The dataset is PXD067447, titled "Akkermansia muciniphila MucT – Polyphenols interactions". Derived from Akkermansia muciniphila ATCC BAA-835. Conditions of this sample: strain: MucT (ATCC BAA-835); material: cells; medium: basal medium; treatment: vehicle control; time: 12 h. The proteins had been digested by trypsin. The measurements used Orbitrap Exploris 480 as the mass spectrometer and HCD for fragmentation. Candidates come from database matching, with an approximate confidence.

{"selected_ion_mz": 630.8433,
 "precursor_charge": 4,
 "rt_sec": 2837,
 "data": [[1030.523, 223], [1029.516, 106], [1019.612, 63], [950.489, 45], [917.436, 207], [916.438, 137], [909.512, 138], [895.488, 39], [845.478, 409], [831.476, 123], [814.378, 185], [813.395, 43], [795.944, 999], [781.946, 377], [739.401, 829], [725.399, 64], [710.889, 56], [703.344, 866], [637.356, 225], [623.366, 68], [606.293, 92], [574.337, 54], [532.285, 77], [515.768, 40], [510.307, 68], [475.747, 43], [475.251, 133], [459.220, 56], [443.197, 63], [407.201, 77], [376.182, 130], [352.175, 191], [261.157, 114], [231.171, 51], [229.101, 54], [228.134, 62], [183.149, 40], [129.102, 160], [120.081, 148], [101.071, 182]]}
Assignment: FFRLDRDIPIFGLVQPMVDGGK (99%)
Formula: C117H182N30O30S
Precursor mass error: +3.3 ppm
Share of listed intensity explained: 76%
Bond coverage: 12 of 21
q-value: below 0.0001
From protein: NADH-quinone oxidoreductase subunit H (nuoH, B2ULY6)
Protein positions: 101-122
Observed mass: 2519.344 Da
Order not shown by the fragments: F1-D7, P9-I10, G20-K22
Peak labels: b(13) 2+ 795.94, y(7) 703.34, b(12) 2+ 739.40, b(14) 2+ 845.48, b(10) 2+ 637.36, y(7) 2+ 352.18, y(8)-NH3 814.38, imm. Q 101.07, y(1)-H2O 129.10, imm. F 120.08, b(15) 2+ 909.51, y(5) 475.25, y(4) 376.18, y(3) 261.16, y(6) 606.29, y(8)-H2O 2+ 407.20, b(8) 2+ 532.29, int(PMVD) 443.20, int(VQ) 228.13, b(11) 2+ 710.89, int(PM) 229.10, b(7) 950.49, y(8)-H2O 813.40, b(7) 2+ 475.75